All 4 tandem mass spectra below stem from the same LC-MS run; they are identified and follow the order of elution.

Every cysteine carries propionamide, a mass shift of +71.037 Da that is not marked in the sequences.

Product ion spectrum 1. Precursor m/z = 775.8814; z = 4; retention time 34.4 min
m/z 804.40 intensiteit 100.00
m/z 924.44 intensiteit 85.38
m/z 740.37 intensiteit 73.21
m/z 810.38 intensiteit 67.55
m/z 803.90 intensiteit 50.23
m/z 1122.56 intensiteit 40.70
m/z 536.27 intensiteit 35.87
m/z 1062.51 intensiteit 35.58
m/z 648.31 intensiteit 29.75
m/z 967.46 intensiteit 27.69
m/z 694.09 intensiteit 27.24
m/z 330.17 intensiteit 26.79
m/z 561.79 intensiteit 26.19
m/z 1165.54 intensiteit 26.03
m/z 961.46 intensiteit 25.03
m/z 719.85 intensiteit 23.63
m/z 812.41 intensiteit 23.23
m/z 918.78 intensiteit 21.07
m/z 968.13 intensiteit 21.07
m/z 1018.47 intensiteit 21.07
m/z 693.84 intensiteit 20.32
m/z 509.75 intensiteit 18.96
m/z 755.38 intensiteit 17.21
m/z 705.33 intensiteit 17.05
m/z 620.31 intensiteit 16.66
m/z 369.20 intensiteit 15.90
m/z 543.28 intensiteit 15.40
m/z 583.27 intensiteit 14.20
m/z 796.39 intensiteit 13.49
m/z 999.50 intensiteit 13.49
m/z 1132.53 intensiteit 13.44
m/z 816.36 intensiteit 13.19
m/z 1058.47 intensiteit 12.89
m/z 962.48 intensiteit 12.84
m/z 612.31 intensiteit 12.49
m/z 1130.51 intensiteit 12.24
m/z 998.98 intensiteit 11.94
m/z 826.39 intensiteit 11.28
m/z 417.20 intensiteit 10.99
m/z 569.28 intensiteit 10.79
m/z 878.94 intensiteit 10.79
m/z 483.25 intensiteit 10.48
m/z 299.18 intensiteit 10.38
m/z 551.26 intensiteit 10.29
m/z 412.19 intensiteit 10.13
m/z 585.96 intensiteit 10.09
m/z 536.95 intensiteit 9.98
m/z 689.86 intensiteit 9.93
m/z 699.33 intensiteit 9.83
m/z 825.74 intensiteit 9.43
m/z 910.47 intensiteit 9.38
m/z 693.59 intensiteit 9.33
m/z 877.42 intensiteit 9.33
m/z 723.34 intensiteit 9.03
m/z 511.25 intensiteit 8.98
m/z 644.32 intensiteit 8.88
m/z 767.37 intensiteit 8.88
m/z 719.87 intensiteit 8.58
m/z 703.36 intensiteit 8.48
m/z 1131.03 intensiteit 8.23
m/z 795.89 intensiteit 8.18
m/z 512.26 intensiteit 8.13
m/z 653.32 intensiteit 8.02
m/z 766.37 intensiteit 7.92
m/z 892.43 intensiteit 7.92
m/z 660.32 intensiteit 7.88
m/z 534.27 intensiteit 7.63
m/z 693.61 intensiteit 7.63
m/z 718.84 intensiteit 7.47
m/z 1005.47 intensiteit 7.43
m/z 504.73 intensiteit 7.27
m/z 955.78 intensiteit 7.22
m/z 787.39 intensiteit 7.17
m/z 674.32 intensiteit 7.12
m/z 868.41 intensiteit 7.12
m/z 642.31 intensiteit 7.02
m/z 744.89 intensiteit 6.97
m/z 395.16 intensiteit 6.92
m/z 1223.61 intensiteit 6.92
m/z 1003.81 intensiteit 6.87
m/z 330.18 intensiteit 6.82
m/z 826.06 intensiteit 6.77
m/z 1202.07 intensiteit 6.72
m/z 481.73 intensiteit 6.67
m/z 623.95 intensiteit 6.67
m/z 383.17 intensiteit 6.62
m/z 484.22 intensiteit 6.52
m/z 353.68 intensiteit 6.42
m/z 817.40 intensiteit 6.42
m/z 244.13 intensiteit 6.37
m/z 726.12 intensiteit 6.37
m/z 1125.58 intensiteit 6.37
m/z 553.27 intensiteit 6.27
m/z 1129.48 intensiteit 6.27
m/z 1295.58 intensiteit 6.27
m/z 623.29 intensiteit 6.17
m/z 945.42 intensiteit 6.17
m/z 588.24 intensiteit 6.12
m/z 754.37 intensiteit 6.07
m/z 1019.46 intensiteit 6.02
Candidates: {"SLEPAENVHGAGGGAFPASQTPSKPASADGHR": "99%"}
Elemental formula: C131H202N42O46
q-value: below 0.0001
Residues the ladder does not order: S1-L2, P4-A5, E6-N7, G10-A11, G12-A15, S19-Q20, P22-K24, P25-A26, S27-A28, G30-R32
Peak assignments:
| m/z | ion |
|---|---|
| 369.20 | y3 |
| 484.22 | y4 |
| 642.31 | y6 |
| 810.38 | y8 |
| 1122.56 | y11 |
| 561.79 | y11²⁺ |
| 1223.61 | y12 |
| 612.31 | y12²⁺ |
| 719.85 | y14²⁺ |
| 755.38 | y15²⁺ |
| 803.90 | y16²⁺ |
| 536.27 | y16³⁺ |
| 877.42 | y17²⁺ |
| 1062.51 | y23²⁺ |
| 1131.03 | y24²⁺ |
| 754.37 | y24³⁺ |
| 787.39 | y25³⁺ |
| 868.41 | y27³⁺ |
| 924.44 | y29³⁺ |
| 693.59 | y29⁴⁺ |
| 967.46 | y30³⁺ |
| 330.17 | b3 |
| 553.27 | b11²⁺ |
| 674.32 | b15²⁺ |
| 796.39 | b17²⁺ |
| 961.46 | y20-NH3²⁺ |
| 723.34 | b7-H2O |
| 511.25 | internal PAENV |
| 648.31 | internal PAENVH |
| 693.84 | y29⁴⁺ isotope |
| 694.09 | y29⁴⁺ 2nd isotope |

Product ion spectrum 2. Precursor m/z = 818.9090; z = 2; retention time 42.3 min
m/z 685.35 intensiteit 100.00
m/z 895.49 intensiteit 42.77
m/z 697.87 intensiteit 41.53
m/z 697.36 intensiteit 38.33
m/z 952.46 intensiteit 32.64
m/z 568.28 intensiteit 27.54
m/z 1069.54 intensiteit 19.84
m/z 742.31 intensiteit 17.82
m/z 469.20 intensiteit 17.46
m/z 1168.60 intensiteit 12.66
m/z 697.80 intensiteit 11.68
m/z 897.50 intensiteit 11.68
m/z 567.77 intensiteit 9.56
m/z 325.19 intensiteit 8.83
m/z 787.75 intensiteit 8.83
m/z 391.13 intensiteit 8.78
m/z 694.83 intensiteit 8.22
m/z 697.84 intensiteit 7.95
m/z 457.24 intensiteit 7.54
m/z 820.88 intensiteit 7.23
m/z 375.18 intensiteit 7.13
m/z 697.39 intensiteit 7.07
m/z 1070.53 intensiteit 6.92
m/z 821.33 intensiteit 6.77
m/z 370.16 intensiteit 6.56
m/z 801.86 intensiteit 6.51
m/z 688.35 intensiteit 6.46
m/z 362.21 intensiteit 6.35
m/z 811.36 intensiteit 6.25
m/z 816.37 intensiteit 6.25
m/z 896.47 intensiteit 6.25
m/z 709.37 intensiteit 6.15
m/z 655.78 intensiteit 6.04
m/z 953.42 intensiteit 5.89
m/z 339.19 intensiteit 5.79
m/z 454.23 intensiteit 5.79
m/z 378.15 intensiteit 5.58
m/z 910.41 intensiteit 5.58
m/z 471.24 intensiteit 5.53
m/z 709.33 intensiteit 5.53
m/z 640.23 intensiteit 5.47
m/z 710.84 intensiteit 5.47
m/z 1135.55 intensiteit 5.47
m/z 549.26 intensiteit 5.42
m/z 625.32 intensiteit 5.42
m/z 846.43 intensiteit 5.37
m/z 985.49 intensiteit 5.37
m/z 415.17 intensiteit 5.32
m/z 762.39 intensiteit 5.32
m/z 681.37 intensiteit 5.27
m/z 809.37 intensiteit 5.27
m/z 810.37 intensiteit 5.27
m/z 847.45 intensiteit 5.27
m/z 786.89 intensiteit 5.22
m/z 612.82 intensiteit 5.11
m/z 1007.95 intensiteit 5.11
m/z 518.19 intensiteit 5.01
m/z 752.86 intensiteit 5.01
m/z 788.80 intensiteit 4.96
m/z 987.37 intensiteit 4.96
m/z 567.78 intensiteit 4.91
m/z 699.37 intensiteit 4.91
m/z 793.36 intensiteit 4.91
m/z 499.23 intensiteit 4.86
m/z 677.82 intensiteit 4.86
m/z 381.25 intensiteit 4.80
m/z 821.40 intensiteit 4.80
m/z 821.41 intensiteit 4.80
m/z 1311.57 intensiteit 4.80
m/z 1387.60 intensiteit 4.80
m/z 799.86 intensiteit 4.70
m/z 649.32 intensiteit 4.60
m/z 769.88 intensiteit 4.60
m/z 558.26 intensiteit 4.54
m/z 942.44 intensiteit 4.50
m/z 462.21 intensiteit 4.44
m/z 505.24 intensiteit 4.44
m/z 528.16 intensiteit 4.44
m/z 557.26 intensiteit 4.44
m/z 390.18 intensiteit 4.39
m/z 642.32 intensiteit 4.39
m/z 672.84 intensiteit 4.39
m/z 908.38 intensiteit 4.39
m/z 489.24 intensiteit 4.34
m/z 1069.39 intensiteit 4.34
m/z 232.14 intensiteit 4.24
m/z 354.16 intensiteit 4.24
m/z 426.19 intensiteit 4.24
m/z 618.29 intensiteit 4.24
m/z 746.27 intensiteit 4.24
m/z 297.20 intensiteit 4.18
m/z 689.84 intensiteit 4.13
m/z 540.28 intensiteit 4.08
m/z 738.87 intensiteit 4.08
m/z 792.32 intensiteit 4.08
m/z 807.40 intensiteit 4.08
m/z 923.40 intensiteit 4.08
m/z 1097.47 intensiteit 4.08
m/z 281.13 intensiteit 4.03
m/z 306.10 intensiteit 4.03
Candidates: {"DGAPQVCPIPPEQSK": "90%"}
Elemental formula: C70H113N19O24S
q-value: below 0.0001
Residues the ladder does not order: D1-A3, P4-Q5, P8-I9, P10-E12, Q13-K15
Peak assignments:
| m/z | ion |
|---|---|
| 362.21 | y3 |
| 685.35 | y6 |
| 895.49 | y8 |
| 1069.54 | y9 |
| 1168.60 | y10 |
| 697.36 | y12²⁺ |
| 469.20 | b5 |
| 568.28 | b6 |
| 742.31 | b7 |
| 952.46 | b9 |
| 688.35 | y12-H2O²⁺ |
| 325.19 | internal PQV |
| 499.23 | internal PQVC |
| 709.37 | internal PQVCPI |

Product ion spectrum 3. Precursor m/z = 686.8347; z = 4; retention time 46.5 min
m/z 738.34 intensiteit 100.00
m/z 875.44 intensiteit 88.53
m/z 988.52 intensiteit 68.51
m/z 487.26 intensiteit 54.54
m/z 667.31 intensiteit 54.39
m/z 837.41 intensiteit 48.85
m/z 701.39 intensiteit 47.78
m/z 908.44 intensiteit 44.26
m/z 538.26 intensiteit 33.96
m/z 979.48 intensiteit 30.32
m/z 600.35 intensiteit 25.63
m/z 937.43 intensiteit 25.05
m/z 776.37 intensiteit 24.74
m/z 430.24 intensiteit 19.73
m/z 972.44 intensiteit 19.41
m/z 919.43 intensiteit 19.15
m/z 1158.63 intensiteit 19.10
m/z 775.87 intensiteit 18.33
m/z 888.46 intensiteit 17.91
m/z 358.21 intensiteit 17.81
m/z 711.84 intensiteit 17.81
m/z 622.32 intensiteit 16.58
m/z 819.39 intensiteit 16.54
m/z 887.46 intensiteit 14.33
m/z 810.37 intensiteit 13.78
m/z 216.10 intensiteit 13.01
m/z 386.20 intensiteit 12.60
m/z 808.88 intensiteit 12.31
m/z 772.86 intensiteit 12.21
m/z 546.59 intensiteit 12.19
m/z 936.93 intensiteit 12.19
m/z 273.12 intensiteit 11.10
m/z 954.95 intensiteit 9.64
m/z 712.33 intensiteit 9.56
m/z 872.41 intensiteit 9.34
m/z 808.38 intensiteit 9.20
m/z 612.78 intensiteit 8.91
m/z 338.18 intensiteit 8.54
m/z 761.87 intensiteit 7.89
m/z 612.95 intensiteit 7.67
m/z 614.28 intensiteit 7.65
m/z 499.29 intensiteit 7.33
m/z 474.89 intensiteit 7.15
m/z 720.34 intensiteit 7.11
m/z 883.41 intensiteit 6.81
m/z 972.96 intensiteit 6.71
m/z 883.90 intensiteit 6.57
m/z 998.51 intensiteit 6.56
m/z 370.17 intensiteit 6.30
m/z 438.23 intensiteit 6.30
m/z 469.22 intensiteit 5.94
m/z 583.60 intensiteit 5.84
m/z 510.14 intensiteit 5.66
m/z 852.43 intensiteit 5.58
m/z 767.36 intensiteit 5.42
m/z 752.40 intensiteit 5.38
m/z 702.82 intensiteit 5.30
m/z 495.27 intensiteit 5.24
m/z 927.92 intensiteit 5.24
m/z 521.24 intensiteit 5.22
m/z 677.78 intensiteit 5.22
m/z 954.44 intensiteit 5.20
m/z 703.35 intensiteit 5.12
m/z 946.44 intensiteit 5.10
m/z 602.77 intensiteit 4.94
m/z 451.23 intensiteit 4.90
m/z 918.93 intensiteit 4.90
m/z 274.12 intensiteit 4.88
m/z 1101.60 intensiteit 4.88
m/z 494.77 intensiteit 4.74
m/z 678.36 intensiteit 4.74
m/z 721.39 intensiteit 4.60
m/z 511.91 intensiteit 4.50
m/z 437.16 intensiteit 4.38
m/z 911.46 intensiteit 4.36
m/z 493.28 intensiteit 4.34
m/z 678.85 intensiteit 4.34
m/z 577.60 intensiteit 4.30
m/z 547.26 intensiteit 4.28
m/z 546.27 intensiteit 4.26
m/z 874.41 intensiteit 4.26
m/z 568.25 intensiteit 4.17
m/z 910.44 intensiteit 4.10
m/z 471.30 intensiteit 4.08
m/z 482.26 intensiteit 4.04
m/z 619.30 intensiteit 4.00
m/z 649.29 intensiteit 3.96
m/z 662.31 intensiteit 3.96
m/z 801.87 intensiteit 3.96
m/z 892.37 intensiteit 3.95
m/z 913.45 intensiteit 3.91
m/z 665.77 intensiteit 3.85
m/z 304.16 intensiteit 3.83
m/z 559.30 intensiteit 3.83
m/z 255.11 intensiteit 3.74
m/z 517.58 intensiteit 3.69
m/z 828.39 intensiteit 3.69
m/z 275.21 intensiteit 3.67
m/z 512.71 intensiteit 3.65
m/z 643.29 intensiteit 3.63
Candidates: {"TVHQNSVFHCPTQSQAAVAESFER": "99%"}
Elemental formula: C117H178N36O39S
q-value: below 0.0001
Residues the ladder does not order: T1-H3, Q4-S6, V7-F8, H9-C10, P11-T12, A19-E20, E23-R24
Peak assignments:
| m/z | ion |
|---|---|
| 304.16 | y2 |
| 451.23 | y3 |
| 538.26 | y4 |
| 738.34 | y6 |
| 837.41 | y7 |
| 908.44 | y8 |
| 979.48 | y9 |
| 338.18 | b3 |
| 667.31 | b6 |
| 913.45 | b8 |
| 612.78 | b10²⁺ |
| 711.84 | b12²⁺ |
| 474.89 | b12³⁺ |
| 775.87 | b13²⁺ |
| 517.58 | b13³⁺ |
| 819.39 | b14²⁺ |
| 546.59 | b14³⁺ |
| 883.41 | b15²⁺ |
| 918.93 | b16²⁺ |
| 612.95 | b16³⁺ |
| 954.44 | b17²⁺ |
| 521.24 | y4-NH3 |
| 649.29 | y5-H2O |
| 720.34 | y6-H2O |
| 703.35 | y13-H2O²⁺ |
| 702.82 | b12-H2O²⁺ |
| 767.36 | b13-NH3²⁺ |
| 810.37 | b14-H2O²⁺ |
| 874.41 | b15-H2O²⁺ |
| 776.37 | b13²⁺ isotope |
| 954.95 | b17²⁺ isotope |
Another precursor seems to contribute: NTGIICTIGPASR, 2+, precursor 687.36. Ions: b3 273.12, b4 386.20, y4 430.24, y5 487.26, b5 499.29, y6 600.35, y7 701.39, y8 875.44, b8 887.46, y9 988.52, y11 1158.63

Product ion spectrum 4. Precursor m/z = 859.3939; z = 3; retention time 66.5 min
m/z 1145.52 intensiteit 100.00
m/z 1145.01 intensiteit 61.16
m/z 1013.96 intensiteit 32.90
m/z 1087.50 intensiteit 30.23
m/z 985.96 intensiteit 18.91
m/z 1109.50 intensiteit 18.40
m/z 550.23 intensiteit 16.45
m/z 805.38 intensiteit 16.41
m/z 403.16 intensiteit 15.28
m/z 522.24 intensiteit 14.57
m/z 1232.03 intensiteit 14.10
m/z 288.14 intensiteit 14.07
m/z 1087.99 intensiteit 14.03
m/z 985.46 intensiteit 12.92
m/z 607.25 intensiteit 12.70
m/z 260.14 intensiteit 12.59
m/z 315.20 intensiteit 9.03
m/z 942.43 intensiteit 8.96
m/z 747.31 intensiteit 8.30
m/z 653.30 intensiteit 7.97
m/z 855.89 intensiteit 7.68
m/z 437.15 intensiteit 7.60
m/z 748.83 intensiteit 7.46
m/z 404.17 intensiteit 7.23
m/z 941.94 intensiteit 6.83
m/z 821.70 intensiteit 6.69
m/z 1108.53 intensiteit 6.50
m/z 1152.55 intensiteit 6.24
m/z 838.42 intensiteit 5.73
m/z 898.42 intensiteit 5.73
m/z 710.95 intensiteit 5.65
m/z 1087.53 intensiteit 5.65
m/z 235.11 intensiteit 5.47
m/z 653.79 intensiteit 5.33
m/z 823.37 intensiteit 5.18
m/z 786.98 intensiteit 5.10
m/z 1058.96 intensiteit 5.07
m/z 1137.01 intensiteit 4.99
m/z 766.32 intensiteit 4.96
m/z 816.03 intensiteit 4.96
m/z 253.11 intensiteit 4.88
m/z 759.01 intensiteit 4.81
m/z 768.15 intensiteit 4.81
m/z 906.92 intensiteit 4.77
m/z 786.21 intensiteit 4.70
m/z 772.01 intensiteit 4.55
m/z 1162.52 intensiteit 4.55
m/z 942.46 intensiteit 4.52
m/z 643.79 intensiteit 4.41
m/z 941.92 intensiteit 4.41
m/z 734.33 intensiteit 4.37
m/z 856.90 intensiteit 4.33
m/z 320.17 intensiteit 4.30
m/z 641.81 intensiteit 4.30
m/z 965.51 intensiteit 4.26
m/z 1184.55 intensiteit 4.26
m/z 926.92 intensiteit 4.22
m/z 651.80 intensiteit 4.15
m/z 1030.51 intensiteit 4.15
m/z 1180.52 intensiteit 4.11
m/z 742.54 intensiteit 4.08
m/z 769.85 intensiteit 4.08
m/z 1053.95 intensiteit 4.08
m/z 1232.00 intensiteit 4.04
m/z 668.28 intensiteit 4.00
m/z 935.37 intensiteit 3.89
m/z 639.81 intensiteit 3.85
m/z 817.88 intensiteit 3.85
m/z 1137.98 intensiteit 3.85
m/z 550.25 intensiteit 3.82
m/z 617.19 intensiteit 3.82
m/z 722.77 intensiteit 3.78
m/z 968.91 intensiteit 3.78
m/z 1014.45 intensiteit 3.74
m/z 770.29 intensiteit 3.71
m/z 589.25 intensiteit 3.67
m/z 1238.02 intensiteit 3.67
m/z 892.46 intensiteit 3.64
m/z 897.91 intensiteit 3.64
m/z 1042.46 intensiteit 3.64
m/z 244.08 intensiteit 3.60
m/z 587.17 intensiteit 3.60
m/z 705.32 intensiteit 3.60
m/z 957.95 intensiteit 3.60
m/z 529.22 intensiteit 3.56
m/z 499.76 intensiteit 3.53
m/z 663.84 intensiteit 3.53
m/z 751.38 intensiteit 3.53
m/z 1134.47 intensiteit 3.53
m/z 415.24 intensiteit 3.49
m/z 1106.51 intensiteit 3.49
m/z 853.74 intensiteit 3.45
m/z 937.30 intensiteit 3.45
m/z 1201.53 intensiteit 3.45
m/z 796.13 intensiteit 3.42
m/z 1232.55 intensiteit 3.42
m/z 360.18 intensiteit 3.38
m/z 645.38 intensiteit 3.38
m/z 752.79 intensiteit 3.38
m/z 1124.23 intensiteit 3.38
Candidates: {"LCDFGSATTISHYPDYSWSAQR": "99%"}
Elemental formula: C114H162N30O37S
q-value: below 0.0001
Residues the ladder does not order: A7-T8, H12-Y13, P14-Q21
Peak assignments:
| m/z | ion |
|---|---|
| 1109.50 | y9 |
| 705.32 | y11²⁺ |
| 748.83 | y12²⁺ |
| 805.38 | y13²⁺ |
| 855.89 | y14²⁺ |
| 941.94 | y16²⁺ |
| 985.46 | y17²⁺ |
| 1013.96 | y18²⁺ |
| 1087.50 | y19²⁺ |
| 1145.01 | y20²⁺ |
| 1232.03 | y21²⁺ |
| 821.70 | y21³⁺ |
| 288.14 | b2 |
| 403.16 | b3 |
| 550.23 | b4 |
| 607.25 | b5 |
| 734.33 | b13²⁺ |
| 1201.53 | b21²⁺ |
| 897.91 | y15-NH3²⁺ |
| 589.25 | b5-H2O |
| 747.31 | b7-H2O |
| 643.79 | b12-H2O²⁺ |
| 260.14 | a2 |
| 522.24 | a4 |
| 437.15 | internal CDF |
| 985.96 | y17²⁺ isotope |
| 1145.52 | y20²⁺ isotope |

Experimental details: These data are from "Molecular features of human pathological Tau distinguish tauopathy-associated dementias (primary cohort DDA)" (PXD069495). The sample is from Homo sapiens. Experimental condition: material: cerebral cortex; clinical group: chronic traumatic encephalopathy; extract: sarkosyl-insoluble fraction. Protease: trypsin. Acquisition instrument: timsTOF Pro.